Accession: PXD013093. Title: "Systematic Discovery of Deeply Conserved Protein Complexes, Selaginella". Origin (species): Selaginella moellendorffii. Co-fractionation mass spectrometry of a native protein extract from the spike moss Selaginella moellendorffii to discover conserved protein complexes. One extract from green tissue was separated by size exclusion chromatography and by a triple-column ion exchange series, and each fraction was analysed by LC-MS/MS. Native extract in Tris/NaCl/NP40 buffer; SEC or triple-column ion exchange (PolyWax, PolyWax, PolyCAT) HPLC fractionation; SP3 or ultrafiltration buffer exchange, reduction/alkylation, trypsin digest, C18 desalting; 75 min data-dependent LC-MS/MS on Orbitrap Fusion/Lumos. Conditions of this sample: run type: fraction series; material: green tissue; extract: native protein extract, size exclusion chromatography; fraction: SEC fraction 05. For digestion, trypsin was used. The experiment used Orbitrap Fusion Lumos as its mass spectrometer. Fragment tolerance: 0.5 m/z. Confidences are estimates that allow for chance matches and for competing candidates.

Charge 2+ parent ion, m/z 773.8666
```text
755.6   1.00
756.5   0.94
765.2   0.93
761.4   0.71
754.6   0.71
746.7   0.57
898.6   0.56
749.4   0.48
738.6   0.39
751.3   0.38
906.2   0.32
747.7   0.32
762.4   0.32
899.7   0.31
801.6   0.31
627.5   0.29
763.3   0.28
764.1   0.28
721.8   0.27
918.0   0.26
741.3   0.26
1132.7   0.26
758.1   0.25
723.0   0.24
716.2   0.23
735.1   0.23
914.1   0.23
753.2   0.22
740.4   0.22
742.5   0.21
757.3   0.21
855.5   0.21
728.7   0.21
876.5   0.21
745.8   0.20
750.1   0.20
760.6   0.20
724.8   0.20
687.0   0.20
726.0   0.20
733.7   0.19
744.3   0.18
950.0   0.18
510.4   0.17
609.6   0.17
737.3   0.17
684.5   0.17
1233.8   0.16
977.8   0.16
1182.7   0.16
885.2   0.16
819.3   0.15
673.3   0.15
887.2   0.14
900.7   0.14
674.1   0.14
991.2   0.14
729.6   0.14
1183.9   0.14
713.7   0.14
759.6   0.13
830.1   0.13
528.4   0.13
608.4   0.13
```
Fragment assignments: 738.6 (y13^2), 746.7 (b7), 747.7 (b7 13C), 765.2 (precursor-H2O^2), 801.6 (y7), 1132.7 (y10), 1233.8 (y11)
Proposed peptide: AIETSDEPELEASR (strong)
Formula: C63H103N17O28; Theoretical neutral mass: 1545.7158 Da; Intensity explained: 17%; Bond coverage: 4 of 13; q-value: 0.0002